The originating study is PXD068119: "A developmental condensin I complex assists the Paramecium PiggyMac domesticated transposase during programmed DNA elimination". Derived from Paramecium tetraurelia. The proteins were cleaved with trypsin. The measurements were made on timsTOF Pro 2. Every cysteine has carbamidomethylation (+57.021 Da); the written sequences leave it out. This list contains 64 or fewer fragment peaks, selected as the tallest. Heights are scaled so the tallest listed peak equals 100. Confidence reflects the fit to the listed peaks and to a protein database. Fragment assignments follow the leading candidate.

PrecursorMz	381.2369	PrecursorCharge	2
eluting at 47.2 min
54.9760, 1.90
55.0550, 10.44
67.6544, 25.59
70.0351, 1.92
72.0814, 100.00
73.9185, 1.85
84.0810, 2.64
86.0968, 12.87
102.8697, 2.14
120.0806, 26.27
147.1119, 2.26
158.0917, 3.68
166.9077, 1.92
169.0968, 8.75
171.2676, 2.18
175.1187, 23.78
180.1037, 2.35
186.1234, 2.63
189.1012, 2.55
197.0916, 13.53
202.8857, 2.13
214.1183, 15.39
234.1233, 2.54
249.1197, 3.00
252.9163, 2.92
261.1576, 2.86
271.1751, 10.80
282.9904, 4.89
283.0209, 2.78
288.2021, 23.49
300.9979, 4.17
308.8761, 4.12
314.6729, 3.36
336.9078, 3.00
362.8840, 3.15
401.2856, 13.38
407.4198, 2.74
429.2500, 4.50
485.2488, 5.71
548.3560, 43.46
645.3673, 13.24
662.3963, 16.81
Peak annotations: y1 +R = 175.1187, y2 +L = 288.2021, y3 +I = 401.2856, y4 +F = 548.3560, b3 +GGV = 214.1183, y1-NH3 = 158.0917, y2-NH3 = 271.1751, a3 = 186.1234, internal-FI = 261.1576, V immonium = 72.0814, L/I immonium = 86.0968, F immonium = 120.0806
Peptide matches:
1. GGVFILR [0.90]
Calculated monoisotopic mass: 760.4596 Da
Precursor mass error: -0.4 ppm
Matched intensity: 64%